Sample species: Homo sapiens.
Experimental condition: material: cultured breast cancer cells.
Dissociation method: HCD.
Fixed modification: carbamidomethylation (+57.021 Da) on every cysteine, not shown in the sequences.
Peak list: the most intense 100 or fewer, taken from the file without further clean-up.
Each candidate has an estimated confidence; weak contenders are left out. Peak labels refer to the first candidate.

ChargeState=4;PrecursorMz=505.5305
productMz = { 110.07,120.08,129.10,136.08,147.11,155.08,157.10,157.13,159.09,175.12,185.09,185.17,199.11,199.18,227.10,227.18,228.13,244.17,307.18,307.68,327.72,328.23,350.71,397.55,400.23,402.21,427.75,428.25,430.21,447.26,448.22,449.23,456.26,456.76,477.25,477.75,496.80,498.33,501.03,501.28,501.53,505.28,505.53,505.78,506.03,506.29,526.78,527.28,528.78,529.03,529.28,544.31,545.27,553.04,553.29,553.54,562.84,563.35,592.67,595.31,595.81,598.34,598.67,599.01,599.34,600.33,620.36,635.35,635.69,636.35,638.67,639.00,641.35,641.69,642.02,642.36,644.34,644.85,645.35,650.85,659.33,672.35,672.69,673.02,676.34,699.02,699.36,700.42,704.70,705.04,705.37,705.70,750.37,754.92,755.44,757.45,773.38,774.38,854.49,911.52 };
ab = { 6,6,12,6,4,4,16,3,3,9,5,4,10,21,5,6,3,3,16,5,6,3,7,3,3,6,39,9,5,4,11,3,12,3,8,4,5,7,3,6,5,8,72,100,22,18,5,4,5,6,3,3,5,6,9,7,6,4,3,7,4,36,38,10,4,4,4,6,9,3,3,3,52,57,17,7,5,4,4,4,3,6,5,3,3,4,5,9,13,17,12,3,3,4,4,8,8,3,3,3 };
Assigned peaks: y1 = 175.12; y5^2 = 327.72; y9^2 = 562.84; y10^2 = 620.36; y13^2 = 754.92; y15^3 = 598.34; y16^3 = 641.35; b2 = 227.10; b8^2 = 448.22; a2 = 199.11; parent-H2O^4 = 501.03; parent-NH3^4 = 501.28; parent^4 = 505.53; y5^2 isotope = 328.23; parent-NH3^4 isotope = 501.53; parent^4 isotope = 505.78; parent^4 2nd isotope = 506.03; parent^4 3rd isotope = 506.29; y9^2 isotope = 563.35; y15^3 isotope = 598.67; y15^3 2nd isotope = 599.01; y15^3 3rd isotope = 599.34; y16^3 isotope = 641.69; y16^3 2nd isotope = 642.02; y16^3 3rd isotope = 642.36
Candidates, best first:
1. PEQRPTADELLDRPLLR | 0.99
Calculated mass: 2018.0909 Da
Error: +1.0 ppm
Bonds covered: 7 of 16
Source protein: Serine/threonine-protein kinase Nek9 (NEK9, Q8TD19)
Neutral mass: 2018.093 Da
Order taken from the database: Q3-R4, P5-A7, E9-D12, R13-L16